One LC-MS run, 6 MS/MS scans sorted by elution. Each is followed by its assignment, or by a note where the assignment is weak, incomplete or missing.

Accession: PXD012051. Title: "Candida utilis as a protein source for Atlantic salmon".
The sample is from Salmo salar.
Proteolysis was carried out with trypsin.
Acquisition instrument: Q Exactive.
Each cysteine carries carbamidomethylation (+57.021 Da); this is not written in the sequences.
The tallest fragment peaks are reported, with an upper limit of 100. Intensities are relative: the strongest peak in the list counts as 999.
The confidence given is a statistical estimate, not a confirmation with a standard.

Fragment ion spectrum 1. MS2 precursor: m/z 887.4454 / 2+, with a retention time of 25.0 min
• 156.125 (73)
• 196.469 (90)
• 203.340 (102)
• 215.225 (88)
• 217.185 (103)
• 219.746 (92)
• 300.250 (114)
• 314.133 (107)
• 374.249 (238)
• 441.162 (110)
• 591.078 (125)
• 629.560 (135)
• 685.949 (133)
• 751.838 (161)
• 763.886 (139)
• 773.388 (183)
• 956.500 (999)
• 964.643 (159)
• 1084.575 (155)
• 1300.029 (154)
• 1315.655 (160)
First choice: IDTQACKPLCPDKAR via the M+1 peak, 90%
Interpreted peaks:
956.500,y8
374.249,y3
1315.655,y11
1084.575,y9
763.886,y13-H2O++

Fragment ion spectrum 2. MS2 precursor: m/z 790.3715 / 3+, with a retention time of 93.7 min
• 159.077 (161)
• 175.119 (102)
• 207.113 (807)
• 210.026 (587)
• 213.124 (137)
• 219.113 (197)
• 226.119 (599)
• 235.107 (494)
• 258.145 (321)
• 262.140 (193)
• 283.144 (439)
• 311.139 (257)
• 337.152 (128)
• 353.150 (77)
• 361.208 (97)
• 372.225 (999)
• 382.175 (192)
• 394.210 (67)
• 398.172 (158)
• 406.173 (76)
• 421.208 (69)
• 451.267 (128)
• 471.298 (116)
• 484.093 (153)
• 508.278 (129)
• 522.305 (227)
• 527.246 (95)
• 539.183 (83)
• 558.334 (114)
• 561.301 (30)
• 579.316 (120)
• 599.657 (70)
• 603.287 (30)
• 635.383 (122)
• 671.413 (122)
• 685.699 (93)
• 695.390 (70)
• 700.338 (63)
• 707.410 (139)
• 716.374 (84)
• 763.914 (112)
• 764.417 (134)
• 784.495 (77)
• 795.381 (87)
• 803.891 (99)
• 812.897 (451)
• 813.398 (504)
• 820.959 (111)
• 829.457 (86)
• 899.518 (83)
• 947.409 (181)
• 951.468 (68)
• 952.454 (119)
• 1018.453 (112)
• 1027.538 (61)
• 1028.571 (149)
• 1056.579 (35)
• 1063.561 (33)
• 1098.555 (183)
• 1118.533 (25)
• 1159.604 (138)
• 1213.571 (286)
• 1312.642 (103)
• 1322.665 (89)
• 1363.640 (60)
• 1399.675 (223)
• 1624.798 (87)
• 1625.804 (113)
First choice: AYYFAEPQSVDFEDKAFVDK, 75%
Interpreted peaks:
207.113,a2
813.398,y14++ 13C
235.107,b2
812.897,y14++
1213.571,y10
1399.675,y12
262.140,y2
382.175,internal YFA
1098.555,y9
398.172,b3
707.410,y6
508.278,y4
579.316,y5
1625.804,y14 13C
1312.642,y11
803.891,y14-H2O++
361.208,y3
527.246,internal PQSVD
1624.798,y14
951.468,y8
700.338,y12++
561.301,y5-H2O

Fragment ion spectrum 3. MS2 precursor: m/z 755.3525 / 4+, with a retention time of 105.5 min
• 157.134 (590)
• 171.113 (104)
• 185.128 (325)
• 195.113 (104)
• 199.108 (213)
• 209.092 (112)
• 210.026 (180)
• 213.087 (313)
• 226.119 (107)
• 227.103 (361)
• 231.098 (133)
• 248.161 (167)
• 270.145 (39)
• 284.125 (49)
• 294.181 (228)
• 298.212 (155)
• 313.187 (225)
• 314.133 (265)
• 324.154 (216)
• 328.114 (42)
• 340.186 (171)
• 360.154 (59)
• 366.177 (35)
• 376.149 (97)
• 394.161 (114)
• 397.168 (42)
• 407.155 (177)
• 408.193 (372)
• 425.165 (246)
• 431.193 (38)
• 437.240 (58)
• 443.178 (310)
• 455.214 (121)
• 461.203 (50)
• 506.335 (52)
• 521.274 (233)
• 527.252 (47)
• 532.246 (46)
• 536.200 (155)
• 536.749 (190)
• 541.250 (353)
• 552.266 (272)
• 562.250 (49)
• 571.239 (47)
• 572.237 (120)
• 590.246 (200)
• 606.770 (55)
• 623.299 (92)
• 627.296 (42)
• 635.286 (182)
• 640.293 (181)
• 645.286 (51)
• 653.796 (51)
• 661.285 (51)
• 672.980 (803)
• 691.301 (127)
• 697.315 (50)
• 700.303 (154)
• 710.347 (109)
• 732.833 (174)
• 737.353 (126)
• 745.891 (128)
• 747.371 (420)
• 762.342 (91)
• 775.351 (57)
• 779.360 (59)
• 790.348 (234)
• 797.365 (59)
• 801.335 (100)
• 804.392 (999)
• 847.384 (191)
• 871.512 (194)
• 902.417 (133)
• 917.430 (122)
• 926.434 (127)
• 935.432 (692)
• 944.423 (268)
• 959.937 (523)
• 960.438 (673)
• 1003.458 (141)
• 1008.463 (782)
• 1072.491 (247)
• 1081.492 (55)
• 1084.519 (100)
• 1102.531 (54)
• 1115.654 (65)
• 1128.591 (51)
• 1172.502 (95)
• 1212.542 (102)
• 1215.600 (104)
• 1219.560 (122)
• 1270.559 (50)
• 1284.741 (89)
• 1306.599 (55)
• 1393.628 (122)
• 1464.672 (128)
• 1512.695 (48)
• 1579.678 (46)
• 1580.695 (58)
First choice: AIQPDTEFTPPELDASSFHMGPELCTK, 99%
Interpreted peaks:
804.392,y7
1008.463,y18++
935.432,y8
960.438,y17++ 13C
157.134,a2
959.937,y17++
747.371,y6
408.193,y3
227.103,internal PE
185.128,b2
213.087,internal PD
443.178,internal PDTE
552.266,internal PPELD
314.133,internal PDT
1072.491,y9
790.348,y14++
521.274,y4
313.187,b3
324.154,internal PPE
199.108,internal TP
590.246,internal PDTEF
536.749,y9++
640.293,y17+++
732.833,y13++
340.186,internal PEL
248.161,y2
231.098,internal TE
902.417,b8
1464.672,y13
737.353,b7-H2O
1219.560,y10
917.430,y8-H2O
1393.628,y12
455.214,internal PELD
209.092,internal PE-H2O
226.119,internal QP
195.113,internal PP
171.113,internal TP-CO
623.299,internal PPELDA
437.240,internal PPEL
1306.599,y11
645.286,y11-NH3++
653.796,y11++
697.315,y12++
284.125,internal GPE
1579.678,y14

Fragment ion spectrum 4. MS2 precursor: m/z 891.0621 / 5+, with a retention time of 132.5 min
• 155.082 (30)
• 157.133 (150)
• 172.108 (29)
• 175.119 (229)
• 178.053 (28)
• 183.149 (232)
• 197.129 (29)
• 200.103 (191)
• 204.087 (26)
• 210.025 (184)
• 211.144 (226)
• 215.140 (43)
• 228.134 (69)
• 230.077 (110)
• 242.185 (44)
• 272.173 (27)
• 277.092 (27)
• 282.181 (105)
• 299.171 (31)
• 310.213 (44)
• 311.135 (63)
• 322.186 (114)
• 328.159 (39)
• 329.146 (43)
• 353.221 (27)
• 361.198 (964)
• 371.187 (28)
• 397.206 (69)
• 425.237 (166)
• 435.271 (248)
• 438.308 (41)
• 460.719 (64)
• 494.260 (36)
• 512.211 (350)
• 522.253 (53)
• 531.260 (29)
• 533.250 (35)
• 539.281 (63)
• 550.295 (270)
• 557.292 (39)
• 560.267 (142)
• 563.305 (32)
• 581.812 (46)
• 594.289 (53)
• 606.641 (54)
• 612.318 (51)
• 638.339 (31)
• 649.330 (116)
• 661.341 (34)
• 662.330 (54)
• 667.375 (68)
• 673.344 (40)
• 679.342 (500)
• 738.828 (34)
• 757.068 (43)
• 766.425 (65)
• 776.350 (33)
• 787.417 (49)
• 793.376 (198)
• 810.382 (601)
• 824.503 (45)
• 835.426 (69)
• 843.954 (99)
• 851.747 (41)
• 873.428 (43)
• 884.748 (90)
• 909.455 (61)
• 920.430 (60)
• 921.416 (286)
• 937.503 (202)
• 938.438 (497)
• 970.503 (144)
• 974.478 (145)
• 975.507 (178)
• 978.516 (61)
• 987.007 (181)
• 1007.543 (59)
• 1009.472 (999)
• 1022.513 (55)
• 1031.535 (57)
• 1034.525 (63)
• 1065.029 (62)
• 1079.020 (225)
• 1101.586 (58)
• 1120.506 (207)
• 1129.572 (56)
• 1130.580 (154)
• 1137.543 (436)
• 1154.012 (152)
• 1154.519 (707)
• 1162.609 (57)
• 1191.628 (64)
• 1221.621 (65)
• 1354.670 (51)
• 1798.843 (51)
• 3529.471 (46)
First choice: [+43.0058]-LAPLADNM[+15.9949]QAQLKPLAENMQAQLKPLVDNVQAQMEDLFR, 35%
Interpreted peaks:
1009.472,y8
810.382,y6
679.342,y5
938.438,y7
1137.543,y9
921.416,y7-NH3
550.295,y4
435.271,y3
175.119,y1
1120.506,y9-NH3
425.237,internal PLVD
560.267,y9-H2O++
322.186,y2
282.181,internal APL
397.206,internal PLAD
228.134,b2
460.719,y7-H2O++
1034.525,b28+++
539.281,internal PLVDN
920.430,y7-H2O
310.213,internal PLV
329.146,internal VDN
438.308,internal KPLV
328.159,internal QAQ
299.171,internal VQA

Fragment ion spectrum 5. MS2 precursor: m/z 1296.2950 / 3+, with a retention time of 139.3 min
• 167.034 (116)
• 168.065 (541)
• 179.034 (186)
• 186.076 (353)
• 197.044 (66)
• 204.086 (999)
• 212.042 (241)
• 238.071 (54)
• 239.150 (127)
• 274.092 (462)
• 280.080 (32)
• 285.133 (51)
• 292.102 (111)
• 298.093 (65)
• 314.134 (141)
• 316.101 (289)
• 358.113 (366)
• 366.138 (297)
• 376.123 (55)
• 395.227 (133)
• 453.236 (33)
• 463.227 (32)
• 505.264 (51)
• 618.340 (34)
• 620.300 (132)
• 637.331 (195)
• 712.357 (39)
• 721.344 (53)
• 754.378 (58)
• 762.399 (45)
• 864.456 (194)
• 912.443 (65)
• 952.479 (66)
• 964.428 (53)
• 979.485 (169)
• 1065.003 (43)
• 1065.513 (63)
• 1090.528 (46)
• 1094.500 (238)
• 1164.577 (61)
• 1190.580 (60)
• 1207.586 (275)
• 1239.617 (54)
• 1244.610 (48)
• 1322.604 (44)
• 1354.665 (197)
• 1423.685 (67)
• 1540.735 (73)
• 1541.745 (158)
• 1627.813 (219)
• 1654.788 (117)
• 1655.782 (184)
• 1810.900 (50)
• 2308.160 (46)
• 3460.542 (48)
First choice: QKNVN[+0.9840]KEFHMLATVFDENLSWFLDDNINQFTK, 40% or QKN[+0.9840]VNKEFHMLATVFDENLSWFLDDNINQFTK, 30% or QKNVNKEFHMLATVFDEN[+0.9840]LSWFLDDNINQFTK, 15%
Interpreted peaks (top candidate):
1207.586,y10
1094.500,y9
1354.665,y11
637.331,y5
864.456,y7
979.485,y8
395.227,y3
620.300,y5-NH3
239.150,b2-H2O
1540.735,y12
952.479,b16++
1065.513,b18-NH3++
1190.580,y10-NH3
1065.003,b18-H2O++
712.357,b12-H2O++

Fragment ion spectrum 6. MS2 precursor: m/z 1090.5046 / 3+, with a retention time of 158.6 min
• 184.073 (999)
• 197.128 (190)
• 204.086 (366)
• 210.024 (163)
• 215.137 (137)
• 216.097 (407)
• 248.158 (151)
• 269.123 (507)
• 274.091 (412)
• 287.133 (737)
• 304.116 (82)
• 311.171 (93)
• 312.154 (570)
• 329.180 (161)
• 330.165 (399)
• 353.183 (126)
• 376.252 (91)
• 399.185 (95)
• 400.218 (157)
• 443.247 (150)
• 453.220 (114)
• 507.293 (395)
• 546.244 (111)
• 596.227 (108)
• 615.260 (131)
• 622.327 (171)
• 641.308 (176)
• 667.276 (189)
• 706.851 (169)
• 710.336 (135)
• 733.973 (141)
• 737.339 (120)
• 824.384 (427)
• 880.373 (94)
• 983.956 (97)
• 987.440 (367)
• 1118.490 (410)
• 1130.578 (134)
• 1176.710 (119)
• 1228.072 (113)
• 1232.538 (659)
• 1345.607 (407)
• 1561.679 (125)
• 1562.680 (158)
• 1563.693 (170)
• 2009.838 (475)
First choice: ASQLSSELDTLITDTMSELNMYSDDMKTK via the M+2 peak, 99%
Interpreted peaks:
287.133,b3
1232.538,y10
312.154,internal SEL-H2O
269.123,b3-H2O
2009.838,y17
824.384,y7
1118.490,y9
216.097,internal SQ
1345.607,y11
330.165,internal SEL
507.293,y4
987.440,y8
197.128,internal TL-H2O
622.327,y5
1563.693,y13 13C2
329.180,internal SQL
1562.680,y13 13C
400.218,b4
248.158,y2
443.247,internal LDTL
215.137,internal TL
1561.679,y13
737.339,y6
311.171,internal SQL-H2O
376.252,y3